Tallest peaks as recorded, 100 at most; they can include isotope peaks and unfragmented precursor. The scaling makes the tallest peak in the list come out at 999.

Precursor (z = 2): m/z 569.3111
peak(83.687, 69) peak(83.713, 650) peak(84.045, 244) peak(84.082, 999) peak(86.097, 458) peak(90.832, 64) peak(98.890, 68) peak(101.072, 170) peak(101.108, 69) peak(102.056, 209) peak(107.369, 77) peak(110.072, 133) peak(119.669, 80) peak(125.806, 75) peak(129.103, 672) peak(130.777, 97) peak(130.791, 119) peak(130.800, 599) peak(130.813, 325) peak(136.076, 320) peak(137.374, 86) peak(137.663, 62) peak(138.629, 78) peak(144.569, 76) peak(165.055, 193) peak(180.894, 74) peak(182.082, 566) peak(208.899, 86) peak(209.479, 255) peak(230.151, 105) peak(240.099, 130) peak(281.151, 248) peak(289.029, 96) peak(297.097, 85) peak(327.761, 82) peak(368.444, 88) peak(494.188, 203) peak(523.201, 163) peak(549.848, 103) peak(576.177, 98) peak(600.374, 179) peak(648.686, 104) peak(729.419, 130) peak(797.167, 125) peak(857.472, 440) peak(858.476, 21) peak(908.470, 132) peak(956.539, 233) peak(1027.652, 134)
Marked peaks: immonium E-H2O at 84.045 | immonium K-NH3 at 84.082 | immonium L/I at 86.097 | immonium Q at 101.072 | a1 at 101.108 | immonium E at 102.056 | immonium Y at 136.076 | y1 at 182.082 | b2 at 230.151 | y2 at 281.151 | b5 at 600.374 | b6 at 729.419 | b7 at 857.472 | b7 isotope at 858.476 | y7 at 908.470 | b8 at 956.539
ID: KTKEIEQVY - 0.99
PTMs: none | Elemental formula: C51H84N12O17 | Share of listed intensity explained: 46% | Cleavages seen: 5 of 8 | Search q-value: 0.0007 | Precursor neutral mass: 1136.608 Da | Order not shown by the fragments: K1-T2, K3-I5

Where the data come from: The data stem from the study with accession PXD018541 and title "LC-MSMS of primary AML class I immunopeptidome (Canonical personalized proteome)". The specimen is from Homo sapiens. Sample details: material: leukemic blasts; clinical group: acute myeloid leukemia; extract: MHC class I peptides. Protease treatment was omitted before the peptides were measured. Data acquired on Q Exactive HF.